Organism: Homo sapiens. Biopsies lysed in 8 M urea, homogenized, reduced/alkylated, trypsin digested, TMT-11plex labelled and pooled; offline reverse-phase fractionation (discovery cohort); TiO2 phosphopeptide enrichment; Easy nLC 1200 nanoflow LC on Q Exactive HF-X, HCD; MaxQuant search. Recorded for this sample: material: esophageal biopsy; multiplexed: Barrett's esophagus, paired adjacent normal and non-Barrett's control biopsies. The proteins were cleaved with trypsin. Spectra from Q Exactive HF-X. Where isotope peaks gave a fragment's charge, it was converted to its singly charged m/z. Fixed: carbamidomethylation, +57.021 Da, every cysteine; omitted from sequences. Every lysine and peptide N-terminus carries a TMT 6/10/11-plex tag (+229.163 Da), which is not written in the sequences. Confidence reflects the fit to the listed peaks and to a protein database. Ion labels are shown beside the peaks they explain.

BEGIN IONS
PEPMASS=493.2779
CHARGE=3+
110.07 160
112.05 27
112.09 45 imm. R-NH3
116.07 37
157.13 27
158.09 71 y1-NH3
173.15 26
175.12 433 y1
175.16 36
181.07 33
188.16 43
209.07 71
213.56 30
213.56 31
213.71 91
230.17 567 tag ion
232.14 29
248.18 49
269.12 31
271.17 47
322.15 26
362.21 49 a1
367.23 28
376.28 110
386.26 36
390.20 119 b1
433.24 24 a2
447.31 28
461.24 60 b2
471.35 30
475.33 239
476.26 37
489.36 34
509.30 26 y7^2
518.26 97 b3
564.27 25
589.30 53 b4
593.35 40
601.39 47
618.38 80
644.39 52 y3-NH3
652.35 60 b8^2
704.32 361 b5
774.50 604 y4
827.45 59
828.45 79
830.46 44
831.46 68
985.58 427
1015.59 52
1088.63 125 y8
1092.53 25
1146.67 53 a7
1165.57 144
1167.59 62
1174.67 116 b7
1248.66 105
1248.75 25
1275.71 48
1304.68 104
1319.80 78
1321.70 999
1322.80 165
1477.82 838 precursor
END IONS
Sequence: CAGADLKER
Probability correct: 99%
Mods: only the fixed ones
Molecular formula: C56[13C]8H110N16[15N]2O19S
Calculated mass: 1476.8124 Da
Precursor mass error: -0.4 ppm
Matched intensity: 48%